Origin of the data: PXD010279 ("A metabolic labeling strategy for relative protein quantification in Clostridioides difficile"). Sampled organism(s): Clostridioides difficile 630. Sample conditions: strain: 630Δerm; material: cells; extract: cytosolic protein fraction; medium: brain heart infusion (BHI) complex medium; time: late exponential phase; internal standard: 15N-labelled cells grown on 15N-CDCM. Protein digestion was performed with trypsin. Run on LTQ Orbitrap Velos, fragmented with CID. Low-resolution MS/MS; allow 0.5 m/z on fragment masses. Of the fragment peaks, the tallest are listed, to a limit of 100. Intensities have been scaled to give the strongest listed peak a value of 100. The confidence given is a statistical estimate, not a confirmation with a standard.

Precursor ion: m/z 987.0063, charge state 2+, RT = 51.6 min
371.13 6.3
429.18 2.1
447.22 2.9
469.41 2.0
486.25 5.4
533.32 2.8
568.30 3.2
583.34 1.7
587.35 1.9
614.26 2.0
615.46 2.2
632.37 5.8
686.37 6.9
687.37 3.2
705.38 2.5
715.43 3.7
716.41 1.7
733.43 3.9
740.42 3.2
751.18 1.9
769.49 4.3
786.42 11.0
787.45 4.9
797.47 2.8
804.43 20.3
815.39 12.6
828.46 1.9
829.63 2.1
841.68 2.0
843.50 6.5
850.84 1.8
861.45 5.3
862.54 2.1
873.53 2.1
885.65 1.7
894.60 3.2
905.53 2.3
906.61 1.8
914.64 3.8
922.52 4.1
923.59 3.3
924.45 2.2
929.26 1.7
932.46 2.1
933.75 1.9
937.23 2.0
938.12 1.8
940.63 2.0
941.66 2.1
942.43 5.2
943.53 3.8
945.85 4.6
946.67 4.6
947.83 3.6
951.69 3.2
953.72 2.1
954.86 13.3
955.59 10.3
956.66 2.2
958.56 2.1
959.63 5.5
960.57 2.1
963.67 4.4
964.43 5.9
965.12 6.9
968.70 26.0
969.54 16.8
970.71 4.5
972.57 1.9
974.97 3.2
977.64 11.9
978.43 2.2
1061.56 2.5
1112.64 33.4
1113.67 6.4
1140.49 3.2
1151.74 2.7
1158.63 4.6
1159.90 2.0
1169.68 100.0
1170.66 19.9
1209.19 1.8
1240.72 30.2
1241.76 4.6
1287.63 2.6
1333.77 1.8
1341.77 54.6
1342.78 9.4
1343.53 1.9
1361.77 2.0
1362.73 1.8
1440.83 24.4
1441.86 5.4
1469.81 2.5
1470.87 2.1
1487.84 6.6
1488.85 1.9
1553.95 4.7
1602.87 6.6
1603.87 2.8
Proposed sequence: GQSM[Oxidation]IVTAGPTVESIDPVR
Estimated confidence: firm
PTMs: oxidation on M4; Elemental formula: C83H141N23O30S; Calculated monoisotopic mass: 1971.9935 Da; Precursor error: +2.3 ppm; Bonds covered: 13 of 18; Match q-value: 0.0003; Measured neutral mass: 1971.998 Da
Annotation:
486.25 → y4
533.32 → b5
615.46 → b6-NH3
632.37 → b6
686.37 → y6
687.37 → y6 isotope
705.38 → a7
715.43 → b7-H2O
733.43 → b7
786.42 → b8-H2O
797.47 → y7-H2O
804.43 → b8
815.39 → y7
843.50 → b9-H2O
861.45 → b9
862.54 → b9 isotope
894.60 → y17++
914.64 → y8
958.56 → b10
1112.64 → y10
1113.67 → y10 isotope
1151.74 → y11-H2O
1158.63 → b12
1169.68 → y11
1170.66 → y11 isotope
1240.72 → y12
1241.76 → y12 isotope
1287.63 → b13
1341.77 → y13
1342.78 → y13 isotope
1440.83 → y14
1441.86 → y14 isotope
1469.81 → b15-H2O
1487.84 → b15
1488.85 → b15 isotope
1553.95 → y15
1602.87 → b16
1603.87 → b16 isotope